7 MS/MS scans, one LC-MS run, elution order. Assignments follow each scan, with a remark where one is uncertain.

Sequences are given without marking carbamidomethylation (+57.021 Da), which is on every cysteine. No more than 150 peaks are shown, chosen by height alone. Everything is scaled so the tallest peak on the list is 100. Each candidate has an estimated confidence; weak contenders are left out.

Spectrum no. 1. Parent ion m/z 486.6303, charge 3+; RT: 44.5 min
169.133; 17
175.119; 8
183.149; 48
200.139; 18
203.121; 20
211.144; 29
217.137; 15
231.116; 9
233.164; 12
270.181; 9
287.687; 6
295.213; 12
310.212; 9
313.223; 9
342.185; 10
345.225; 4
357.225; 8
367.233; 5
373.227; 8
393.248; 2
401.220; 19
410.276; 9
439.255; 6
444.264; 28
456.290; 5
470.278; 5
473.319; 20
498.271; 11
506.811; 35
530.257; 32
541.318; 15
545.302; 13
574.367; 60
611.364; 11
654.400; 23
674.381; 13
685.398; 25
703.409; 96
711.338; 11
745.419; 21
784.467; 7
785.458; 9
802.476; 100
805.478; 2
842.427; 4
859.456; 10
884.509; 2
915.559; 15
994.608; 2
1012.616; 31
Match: AKLMPIVETVRAK at M+2 (very high)
Explained peaks: 183.149 [internal PI-CO], 200.139 [b2], 211.144 [internal PI], 287.687 [y5++], 295.213 [b3-H2O], 310.212 [internal PIV], 313.223 [b3], 342.185 [internal LMP], 357.225 [y3-NH3], 373.227 [internal KLM], 439.255 [internal PIVE], 444.264 [b4], 456.290 [y4-NH3], 470.278 [internal KLMP], 473.319 [y4], 506.811 [y9++], 541.318 [b5], 574.367 [y5], 654.400 [b6], 685.398 [y6-H2O], 703.409 [y6], 784.467 [y7-H2O], 785.458 [y7-NH3], 802.476 [y7], 915.559 [y8], 994.608 [y9-H2O], 1012.616 [y9]

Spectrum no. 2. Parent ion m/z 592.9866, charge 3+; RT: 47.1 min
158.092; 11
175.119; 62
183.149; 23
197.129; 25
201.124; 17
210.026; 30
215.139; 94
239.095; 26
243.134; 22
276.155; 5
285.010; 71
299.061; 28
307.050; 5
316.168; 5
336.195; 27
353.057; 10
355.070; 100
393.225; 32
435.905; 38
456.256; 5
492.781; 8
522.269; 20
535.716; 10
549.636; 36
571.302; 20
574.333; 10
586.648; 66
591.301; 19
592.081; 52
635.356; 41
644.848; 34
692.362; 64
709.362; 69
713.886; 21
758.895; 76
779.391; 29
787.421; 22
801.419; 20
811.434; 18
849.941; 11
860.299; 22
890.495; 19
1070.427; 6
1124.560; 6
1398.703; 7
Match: EIVEQRRTELEAFR at M+1 (high)
Explained peaks: 158.092 [y1-NH3], 175.119 [y1], 215.139 [a2], 243.134 [b2], 393.225 [y3], 456.256 [b7++], 522.269 [y4], 549.636 [y13+++], 571.302 [b9++], 586.648 [prec-H2O+++], 635.356 [y5], 644.848 [y10-NH3++], 692.362 [b11++], 709.362 [y11-NH3++], 758.895 [y12-NH3++], 801.419 [b13++], 1124.560 [b9-NH3]

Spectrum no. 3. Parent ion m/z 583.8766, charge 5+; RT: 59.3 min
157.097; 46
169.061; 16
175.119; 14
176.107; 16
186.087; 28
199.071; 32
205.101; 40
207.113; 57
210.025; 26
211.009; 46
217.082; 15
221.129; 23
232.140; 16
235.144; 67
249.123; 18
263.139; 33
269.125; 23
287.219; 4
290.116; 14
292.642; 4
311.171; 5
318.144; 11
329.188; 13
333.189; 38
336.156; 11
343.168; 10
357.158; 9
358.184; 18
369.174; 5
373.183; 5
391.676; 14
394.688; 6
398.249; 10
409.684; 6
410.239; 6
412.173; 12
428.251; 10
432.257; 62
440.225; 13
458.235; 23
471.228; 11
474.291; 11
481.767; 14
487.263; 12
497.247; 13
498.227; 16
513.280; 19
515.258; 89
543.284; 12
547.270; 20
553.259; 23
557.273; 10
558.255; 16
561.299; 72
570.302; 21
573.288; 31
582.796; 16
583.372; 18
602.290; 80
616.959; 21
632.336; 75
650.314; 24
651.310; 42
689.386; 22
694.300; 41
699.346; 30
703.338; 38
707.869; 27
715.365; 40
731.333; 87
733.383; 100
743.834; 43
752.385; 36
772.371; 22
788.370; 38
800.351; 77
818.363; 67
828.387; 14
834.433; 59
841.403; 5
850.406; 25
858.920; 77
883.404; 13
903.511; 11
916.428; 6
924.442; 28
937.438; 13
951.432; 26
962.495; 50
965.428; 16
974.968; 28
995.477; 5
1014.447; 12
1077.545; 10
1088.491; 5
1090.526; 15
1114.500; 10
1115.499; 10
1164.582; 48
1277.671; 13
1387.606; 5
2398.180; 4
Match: RAETGSESFTMGMNHLSDKTTAEVTGR at M+2 (very high)
Explained peaks: 175.119 [y1], 199.071 [internal SE-H2O], 217.082 [internal SE], 221.129 [internal FT-CO], 232.140 [y2], 249.123 [internal FT], 290.116 [internal TMG], 292.642 [b6-H2O++], 318.144 [internal SFT-H2O], 333.189 [y3], 336.156 [internal SFT], 409.684 [b8++], 432.257 [y4], 440.225 [b4-H2O], 458.235 [b4], 481.767 [y9++], 487.263 [a5], 497.247 [b5-H2O], 498.227 [b5-NH3], 515.258 [b5], 543.284 [y5-H2O], 561.299 [y5], 602.290 [b6], 632.336 [y6], 650.314 [y18+++], 703.338 [a7], 707.869 [y13++], 731.333 [b7], 733.383 [y7], 800.351 [b8-H2O], 818.363 [b8], 834.433 [y8], 850.406 [y16-NH3++], 858.920 [y16++], 924.442 [y17++], 937.438 [a9], 965.428 [b9], 974.968 [y18++], 1077.545 [y10], 1164.582 [y11], 1277.671 [y12]

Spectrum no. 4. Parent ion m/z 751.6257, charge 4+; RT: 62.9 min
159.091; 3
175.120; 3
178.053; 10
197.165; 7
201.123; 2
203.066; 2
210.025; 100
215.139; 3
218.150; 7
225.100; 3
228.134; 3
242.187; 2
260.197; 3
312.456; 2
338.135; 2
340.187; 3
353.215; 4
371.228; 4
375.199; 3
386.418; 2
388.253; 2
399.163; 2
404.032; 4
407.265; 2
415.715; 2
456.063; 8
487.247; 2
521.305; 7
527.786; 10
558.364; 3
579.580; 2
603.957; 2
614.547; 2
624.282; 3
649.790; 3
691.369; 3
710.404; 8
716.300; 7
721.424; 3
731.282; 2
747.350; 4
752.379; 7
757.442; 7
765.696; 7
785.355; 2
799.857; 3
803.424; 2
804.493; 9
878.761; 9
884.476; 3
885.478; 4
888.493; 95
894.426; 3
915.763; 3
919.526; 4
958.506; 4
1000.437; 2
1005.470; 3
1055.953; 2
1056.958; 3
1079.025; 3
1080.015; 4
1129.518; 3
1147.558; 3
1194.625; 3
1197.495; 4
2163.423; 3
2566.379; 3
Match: KIEPELHGSNEVHSHDSSTN[+0.9840]GLINFIK (high)
Explained peaks: 242.187 [b2], 260.197 [y2], 353.215 [b3-H2O], 371.228 [b3], 407.265 [y3], 521.305 [y4], 603.957 [b16+++], 710.404 [b6], 804.493 [y7], 919.526 [y8], 1079.025 [y20++], 1147.558 [y21++], 1194.625 [y11]

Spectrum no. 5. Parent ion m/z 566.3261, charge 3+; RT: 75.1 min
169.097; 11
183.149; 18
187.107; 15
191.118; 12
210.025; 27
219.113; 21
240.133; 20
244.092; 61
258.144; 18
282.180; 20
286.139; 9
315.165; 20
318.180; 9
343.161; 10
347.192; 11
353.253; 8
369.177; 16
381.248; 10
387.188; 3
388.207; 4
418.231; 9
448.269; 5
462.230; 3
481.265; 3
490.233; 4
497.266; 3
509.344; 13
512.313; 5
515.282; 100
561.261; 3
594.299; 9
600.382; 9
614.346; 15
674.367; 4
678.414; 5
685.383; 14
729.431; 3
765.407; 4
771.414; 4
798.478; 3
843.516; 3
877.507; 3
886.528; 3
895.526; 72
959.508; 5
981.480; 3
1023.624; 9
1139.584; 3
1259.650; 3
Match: AGDVAFIKPLAVPAAEK (very high)
Explained peaks: 169.097 [internal PA], 191.118 [internal AF-CO], 219.113 [internal AF], 240.133 [internal PAA], 244.092 [b3], 258.144 [y5++], 282.180 [internal PLA], 286.139 [internal DVA], 315.165 [a4], 318.180 [internal VAF], 343.161 [b4], 347.192 [y3], 369.177 [internal PAAE], 381.248 [internal PLAV], 418.231 [y4], 448.269 [y9++], 497.266 [y5-H2O], 512.313 [y10++], 515.282 [y5], 561.261 [b6], 614.346 [y6], 685.383 [y7], 798.478 [y8], 877.507 [y9-H2O], 895.526 [y9], 1023.624 [y10]

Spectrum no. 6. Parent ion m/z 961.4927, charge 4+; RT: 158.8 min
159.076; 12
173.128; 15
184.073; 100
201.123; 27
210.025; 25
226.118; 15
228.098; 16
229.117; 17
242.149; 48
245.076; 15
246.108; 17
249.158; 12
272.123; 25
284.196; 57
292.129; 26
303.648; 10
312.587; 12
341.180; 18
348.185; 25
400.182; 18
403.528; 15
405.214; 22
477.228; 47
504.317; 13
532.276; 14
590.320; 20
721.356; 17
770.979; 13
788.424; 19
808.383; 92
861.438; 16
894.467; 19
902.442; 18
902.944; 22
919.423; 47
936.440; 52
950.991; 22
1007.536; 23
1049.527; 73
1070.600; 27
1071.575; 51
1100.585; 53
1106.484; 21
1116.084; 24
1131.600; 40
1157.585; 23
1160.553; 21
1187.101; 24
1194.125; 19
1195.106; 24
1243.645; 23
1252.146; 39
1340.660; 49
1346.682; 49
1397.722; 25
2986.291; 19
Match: SASILDDVLRFEKTIVSQ[+0.9840]EEQIYQLQSMLESNK (very low); alternatively SASILDDVLRFEKTIVSQEEQIYQLQSMLESNK at M+1 (very low); alternatively SASILDDVLRFEKTIVSQEEQ[+0.9840]IYQLQSMLESNK (very low)
Explained peaks under the best match: 159.076 [b2], 173.128 [internal SI-CO], 201.123 [internal SI], 228.098 [b3-H2O], 229.117 [internal LD], 242.149 [internal QI], 246.108 [b3], 292.129 [internal YQ], 341.180 [b4-H2O], 348.185 [y3], 405.214 [internal FEK], 477.228 [y4], 590.320 [y5], 721.356 [y6], 788.424 [b14++], 808.383 [y7], 919.423 [y8-NH3], 936.440 [y8], 1049.527 [y9], 1070.600 [b10], 1131.600 [b20++], 1160.553 [y10-NH3], 1187.101 [b21-NH3++], 1243.645 [b22-NH3++], 1252.146 [b22++], 1340.660 [y11], 1346.682 [b12], 1397.722 [b24++]

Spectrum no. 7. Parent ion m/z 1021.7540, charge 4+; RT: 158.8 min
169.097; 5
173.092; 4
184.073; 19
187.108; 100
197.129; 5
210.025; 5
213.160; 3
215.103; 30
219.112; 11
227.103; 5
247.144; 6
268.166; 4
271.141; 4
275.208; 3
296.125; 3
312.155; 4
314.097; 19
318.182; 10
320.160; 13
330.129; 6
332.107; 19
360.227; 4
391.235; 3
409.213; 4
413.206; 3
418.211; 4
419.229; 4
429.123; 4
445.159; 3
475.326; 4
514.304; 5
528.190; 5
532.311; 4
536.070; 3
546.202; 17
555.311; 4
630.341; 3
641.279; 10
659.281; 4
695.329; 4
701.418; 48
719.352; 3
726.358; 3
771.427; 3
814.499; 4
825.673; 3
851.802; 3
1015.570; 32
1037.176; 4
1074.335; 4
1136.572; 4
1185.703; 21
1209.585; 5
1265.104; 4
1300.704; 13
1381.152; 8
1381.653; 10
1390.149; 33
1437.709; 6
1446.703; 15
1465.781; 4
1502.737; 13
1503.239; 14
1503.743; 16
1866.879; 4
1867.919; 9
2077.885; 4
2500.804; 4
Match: DVDDTLTAFVLITMQEAHTICENYDGISNLPESIKK at M+3 (high)
Explained peaks: 173.092 [internal TA], 187.108 [a2], 213.160 [internal VL], 215.103 [b2], 219.112 [internal AF], 227.103 [internal PE], 247.144 [internal FV], 275.208 [y2], 314.097 [internal DDT-H2O], 318.182 [internal AFV], 320.160 [internal TAF], 330.129 [b3], 332.107 [internal DDT], 360.227 [internal FVL], 419.229 [internal TAFV], 445.159 [b4], 475.326 [y4], 528.190 [b5-H2O], 546.202 [b5], 555.311 [internal PESIK], 641.279 [b6-H2O], 659.281 [b6], 701.418 [y6], 814.499 [y7], 1015.570 [y9], 1209.585 [y21++], 1265.104 [y22-NH3++], 1300.704 [y12], 1381.152 [y24-NH3++], 1381.653 [y24-NH3++ isotope], 1502.737 [y26++], 1503.239 [y26++ isotope], 1503.743 [y26++ 2nd isotope], 1866.879 [y16], 1867.919 [y33-NH3++]

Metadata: In terms of species, the sample is from Salmo salar. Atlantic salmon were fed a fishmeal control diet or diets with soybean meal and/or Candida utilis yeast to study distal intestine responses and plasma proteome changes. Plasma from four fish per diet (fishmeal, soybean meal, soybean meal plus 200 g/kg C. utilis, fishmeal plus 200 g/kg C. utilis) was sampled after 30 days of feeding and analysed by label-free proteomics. Recorded for this sample: material: blood plasma. The digesting enzyme was trypsin. Recorded on Q Exactive.